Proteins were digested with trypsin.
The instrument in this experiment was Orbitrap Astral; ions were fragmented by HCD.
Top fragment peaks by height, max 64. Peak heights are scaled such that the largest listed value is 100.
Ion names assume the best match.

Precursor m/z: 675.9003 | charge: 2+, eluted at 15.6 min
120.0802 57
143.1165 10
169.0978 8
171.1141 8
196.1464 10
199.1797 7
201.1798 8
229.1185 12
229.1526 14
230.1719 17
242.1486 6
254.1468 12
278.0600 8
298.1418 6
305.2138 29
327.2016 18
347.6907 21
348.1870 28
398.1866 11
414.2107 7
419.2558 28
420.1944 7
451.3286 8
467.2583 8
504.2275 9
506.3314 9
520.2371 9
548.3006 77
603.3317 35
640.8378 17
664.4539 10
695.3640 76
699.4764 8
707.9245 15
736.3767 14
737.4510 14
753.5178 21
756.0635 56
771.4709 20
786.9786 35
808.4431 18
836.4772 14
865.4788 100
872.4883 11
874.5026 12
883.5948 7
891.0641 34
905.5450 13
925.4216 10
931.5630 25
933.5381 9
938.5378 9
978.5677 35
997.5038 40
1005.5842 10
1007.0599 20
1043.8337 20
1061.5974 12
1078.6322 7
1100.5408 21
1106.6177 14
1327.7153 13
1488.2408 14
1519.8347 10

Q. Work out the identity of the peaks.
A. b(1) +(+304.21)-N = 419.2558, b(2) +E = 548.3006, b(3) +F = 695.3640, b(4) +I = 808.4431, b(5) +G = 865.4788, b(6) +L = 978.5677, b(7) +Q = 1106.6177, imm(F) = 120.0802, tag ion = 305.2138

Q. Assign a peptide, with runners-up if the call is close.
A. (+304.21)-NEFIGLQLL [99%]

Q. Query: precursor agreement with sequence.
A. Computed m/z 675.9012, giving -1.4 ppm error.

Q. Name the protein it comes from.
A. Inverted formin-2 (INF2, Q27J81), residues 219 to 227.

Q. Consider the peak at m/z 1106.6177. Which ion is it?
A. That peak, m/z 1106.6177, is b(7): the first 7 residues (NEFIGLQ), charge 1+.